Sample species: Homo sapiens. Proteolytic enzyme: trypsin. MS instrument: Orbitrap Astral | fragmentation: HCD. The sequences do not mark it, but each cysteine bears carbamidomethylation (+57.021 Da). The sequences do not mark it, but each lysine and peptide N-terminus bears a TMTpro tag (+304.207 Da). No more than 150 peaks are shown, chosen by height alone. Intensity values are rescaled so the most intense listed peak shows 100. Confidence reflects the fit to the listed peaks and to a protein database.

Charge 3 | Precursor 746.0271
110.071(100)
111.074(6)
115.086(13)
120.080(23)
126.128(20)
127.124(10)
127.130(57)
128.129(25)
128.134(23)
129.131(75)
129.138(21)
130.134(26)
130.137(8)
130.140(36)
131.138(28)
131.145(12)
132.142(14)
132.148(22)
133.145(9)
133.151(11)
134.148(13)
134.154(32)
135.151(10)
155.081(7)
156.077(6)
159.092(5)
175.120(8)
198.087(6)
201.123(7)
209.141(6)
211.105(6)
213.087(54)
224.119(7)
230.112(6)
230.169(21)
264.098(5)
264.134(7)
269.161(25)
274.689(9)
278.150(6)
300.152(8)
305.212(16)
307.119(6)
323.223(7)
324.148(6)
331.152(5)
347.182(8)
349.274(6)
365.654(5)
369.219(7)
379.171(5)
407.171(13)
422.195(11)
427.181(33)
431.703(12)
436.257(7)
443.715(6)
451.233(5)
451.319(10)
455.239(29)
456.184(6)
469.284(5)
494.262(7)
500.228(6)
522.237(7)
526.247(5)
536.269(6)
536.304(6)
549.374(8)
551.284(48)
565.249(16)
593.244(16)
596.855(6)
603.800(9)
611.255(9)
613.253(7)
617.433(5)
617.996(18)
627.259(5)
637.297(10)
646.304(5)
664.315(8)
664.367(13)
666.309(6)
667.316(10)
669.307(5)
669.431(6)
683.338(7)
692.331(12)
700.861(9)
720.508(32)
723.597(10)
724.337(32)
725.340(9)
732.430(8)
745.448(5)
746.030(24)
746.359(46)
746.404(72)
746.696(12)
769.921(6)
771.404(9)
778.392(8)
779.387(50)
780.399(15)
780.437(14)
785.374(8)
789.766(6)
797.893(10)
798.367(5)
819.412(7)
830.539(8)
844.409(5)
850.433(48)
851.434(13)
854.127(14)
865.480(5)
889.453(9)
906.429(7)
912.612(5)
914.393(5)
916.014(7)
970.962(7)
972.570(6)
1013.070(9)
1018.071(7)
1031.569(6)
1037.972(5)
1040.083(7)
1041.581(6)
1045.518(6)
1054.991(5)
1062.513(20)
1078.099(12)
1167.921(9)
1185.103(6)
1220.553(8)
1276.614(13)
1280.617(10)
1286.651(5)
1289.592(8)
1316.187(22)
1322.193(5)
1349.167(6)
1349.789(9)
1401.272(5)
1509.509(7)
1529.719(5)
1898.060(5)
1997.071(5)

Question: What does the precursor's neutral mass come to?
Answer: The calculation (m/z − 1.00728) × 3 returns 2235.059 Da.

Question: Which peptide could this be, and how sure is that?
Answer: MDIDAPDVDVHGPDWHL (99%)

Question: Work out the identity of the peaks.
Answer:
immonium H	110.071
reporter	129.131
reporter	127.130
b4+	779.387
b2+	551.284
b5+	850.433
prec+++ iso1	746.359
reporter	130.140
PDVD internal	427.181
reporter	134.154
y6+	724.337
y3+	455.239
reporter	131.138
reporter	130.134
reporter	128.129
y2+	269.161
prec+++	746.030
reporter	128.134
reporter	132.148
reporter	129.138
reporter	126.128
b7+	1062.513
tag ion	305.212
reporter	132.142
b3+	664.367
b5+ iso1	851.434
HGPD internal	407.171
b9+	1276.614
reporter	134.148
reporter	131.145
prec+++ iso2	746.696
reporter	133.151
y7-H2O++	422.195
reporter	127.124
y5+	667.316
reporter	135.151
y6+ iso1	725.340
reporter	133.145
reporter	130.137
y11+	1289.592
b12++	785.374
b1+	436.257
immonium H iso1	111.074
immonium W	159.092
VDVH internal	451.233

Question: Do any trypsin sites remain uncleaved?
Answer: No missed sites.

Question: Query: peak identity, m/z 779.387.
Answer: m/z 779.387 represents b4+, namely the first 4 residues (MDID), charge 1+.